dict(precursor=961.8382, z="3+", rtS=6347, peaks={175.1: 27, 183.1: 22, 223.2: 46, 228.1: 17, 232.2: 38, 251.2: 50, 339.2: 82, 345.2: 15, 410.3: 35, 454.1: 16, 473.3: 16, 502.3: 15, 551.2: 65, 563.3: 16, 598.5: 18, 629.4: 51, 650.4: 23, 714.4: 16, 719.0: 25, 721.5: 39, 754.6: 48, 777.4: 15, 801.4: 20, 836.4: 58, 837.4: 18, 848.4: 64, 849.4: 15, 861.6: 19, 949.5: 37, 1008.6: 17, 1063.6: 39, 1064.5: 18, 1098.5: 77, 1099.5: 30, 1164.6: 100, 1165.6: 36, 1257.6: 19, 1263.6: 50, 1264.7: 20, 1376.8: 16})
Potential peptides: {"HIPPPSGDPEAPLQALVTNLDASAFLGR": 0.99}
Mods: none | Formula: C129H203N35O40 | Monoisotopic mass: 2882.4927 Da | Mass error: +0.0 ppm | Matched intensity: 68% | Bond coverage: 18 of 27 | Observed mass: 2882.493 Da
Ion assignments: 175.1 -> y1; 223.2 -> a2; 232.2 -> y2; 251.2 -> b2; 345.2 -> y3; 563.3 -> y5; 598.5 -> b12^2; 629.4 -> b6; 650.4 -> y6; 719.0 -> b14^2; 721.5 -> y7; 754.6 -> b15^2; 801.4 -> b8; 836.4 -> y8; 837.4 -> y8+i; 949.5 -> y9; 1063.6 -> y10; 1064.5 -> y10+i; 1098.5 -> b11; 1099.5 -> b11+i; 1164.6 -> y11; 1165.6 -> y11+i; 1263.6 -> y12; 1264.7 -> y12+i; 1376.8 -> y13

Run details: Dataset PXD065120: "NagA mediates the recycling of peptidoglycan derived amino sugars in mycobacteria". The analysed material came from Mycolicibacterium smegmatis. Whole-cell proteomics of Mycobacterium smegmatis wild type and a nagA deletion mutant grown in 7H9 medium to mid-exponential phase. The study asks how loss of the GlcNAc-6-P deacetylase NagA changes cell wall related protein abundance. The sample: material: whole cells; medium: Middlebrook 7H9; time: mid-exponential phase (OD600 0.8); genotype: nagA deletion mutant. Protein cleavage by trypsin. Instrument = Orbitrap Fusion. The fragment scans are low resolution (about ±0.5 m/z).